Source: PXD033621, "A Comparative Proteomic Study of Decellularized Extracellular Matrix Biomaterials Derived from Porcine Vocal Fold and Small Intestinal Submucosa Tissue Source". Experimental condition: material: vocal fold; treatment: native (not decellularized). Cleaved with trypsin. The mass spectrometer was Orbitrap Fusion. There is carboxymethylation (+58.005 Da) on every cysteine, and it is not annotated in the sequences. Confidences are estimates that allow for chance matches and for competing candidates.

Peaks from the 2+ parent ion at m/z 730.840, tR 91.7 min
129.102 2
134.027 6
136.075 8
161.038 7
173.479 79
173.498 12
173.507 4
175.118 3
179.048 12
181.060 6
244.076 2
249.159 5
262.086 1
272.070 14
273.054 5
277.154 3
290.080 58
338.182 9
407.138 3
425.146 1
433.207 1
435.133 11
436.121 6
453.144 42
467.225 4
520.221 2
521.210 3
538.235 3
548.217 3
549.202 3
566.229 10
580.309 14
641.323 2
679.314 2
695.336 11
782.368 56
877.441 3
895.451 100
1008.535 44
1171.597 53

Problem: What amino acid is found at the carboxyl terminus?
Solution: Arginine, symbol R.

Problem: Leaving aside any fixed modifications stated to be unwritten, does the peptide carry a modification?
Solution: Nope.

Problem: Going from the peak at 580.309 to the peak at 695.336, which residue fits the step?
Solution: Gap of 115.027 observed, consistent with residue mass 115.027 for aspartate (D).

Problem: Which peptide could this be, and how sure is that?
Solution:
#1 CQYILSDLEYR (0.99)

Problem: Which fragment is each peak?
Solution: y7 895.45; b2 290.08; y6 782.37; y9 1171.60; y8 1008.54; b3 453.14; b2-H2O 272.07; y4 580.31; y5 695.34; b3-H2O 435.13; b4 566.23; y2 338.18; imm(Y) 136.08; a1 134.03; b3-NH3 436.12; b2-NH3 273.05; int. YI-CO 249.16; y3 467.23; a4 538.24; y1 175.12; b4-H2O 548.22; y7-H2O 877.44; int. YI 277.15; b4-NH3 549.20; b5 679.31; y10-H2O++ 641.32; a2 262.09; a3 425.15

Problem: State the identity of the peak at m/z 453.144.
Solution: The signal at m/z 453.144 is annotated b3: the first 3 residues (CQY), charge 1+.

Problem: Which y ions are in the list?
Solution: y1, y2, y3, y4, y5, y6, y7, y8 and y9.

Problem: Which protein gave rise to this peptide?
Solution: Nebulin isoform 3 (A0A481BBQ7), residues 4531 to 4541 (other genes whose proteins hold it: 73).

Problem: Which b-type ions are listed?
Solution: b2, b3, b4 and b5.